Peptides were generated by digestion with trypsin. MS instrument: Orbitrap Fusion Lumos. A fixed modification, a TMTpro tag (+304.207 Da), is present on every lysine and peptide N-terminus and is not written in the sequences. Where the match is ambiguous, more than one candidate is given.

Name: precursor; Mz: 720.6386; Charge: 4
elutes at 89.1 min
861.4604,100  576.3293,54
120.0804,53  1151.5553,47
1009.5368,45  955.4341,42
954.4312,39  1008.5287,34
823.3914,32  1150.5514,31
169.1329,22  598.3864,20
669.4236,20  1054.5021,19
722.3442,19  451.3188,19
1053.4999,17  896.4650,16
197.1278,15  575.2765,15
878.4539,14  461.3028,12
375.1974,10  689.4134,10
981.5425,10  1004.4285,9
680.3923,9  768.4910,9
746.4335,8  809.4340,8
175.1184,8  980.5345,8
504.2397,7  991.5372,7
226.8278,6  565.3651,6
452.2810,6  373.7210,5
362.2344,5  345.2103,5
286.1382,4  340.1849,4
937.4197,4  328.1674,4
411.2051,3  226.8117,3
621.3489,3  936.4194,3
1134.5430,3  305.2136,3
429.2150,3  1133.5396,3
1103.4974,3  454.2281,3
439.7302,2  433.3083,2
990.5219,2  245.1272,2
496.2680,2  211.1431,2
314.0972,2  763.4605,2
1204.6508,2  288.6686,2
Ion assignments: 451.3188 = y1; 598.3864 = y2; 669.4236 = y3; 768.4910 = y4; 452.2810 = b1; 565.3651 = b2; 680.3923 = b3; 809.4340 = b4; 896.4650 = b5; 433.3083 = y1-H2O; 878.4539 = b5-H2O; 991.5372 = b6-H2O; 340.1849 = internal PLE; 454.2281 = internal PLEN; 120.0804 = Imm-F; 305.2136 = intact tag
Leading candidate: FLDESLPLENGSYQDVVAFK
ID confidence: confident
Calculated mass: 2878.5250 Da; Mass error: +0.1 ppm; Intensity explained: 22%; Bond coverage: 9 of 19; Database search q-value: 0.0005; Residues the ladder does not order: L6-V16
Another precursor seems to contribute: GVDLGDFPVMTFAEAER [z=3] - 175.1184 = y1; 375.1974 = y3; 461.3028 = b2; 504.2397 = y4; 575.2765 = y5; 576.3293 = b3; 689.4134 = b4; 722.3442 = y6; 746.4335 = b5; 823.3914 = y7; 861.4604 = b6; 954.4312 = y8; 1008.5287 = b7; 1053.4999 = y9; 1150.5514 = y10; 1204.6508 = b9